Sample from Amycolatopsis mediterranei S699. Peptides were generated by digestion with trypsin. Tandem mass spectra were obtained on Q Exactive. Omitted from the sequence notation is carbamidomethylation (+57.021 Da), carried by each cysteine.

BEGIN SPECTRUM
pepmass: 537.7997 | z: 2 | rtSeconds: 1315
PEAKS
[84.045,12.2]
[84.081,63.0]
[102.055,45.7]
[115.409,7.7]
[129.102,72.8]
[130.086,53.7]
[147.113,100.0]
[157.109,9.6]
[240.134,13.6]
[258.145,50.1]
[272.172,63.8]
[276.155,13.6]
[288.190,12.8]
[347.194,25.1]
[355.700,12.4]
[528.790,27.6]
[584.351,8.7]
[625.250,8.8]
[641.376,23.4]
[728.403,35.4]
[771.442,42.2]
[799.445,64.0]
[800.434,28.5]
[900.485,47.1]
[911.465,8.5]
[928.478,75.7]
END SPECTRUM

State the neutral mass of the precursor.
1073.585 Da = 2 × (m/z − 1.00728).

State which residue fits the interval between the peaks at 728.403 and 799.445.
The distance between the peaks is 71.042, which fits the residue mass of alanine (A), 71.037.

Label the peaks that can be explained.
| m/z | ion |
|---|---|
| 84.045 | imm E-H2O |
| 84.081 | imm K-NH3 |
| 102.055 | imm E |
| 129.102 | y_1-H2O |
| 130.086 | y_1-NH3 |
| 147.113 | y_1 |
| 258.145 | y_2-H2O |
| 276.155 | y_2 |
| 347.194 | y_3 |
| 355.700 | b_8-H2O(2+) |
| 528.790 | precursor-H2O(2+) |
| 584.351 | b_6 |
| 641.376 | b_7 |
| 728.403 | b_8 |
| 771.442 | a_9 |
| 799.445 | b_9 |
| 900.485 | y_10-H2O |
| 911.465 | b_10-NH3 |
| 928.478 | b_10 |

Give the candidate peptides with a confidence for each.
RVIGSAGSAEK (prob. 0.99)

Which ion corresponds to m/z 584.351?
The peak at m/z 584.351 is b_6: the first 6 residues (RVIGSA), charge 1+.

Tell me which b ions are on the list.
b6, b7, b8, b9 and b10.

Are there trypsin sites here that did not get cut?
1 altogether: after R1.

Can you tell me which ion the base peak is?
m/z: 147.113 | Ion: y_1 | Description: the last residue (K), charge 1+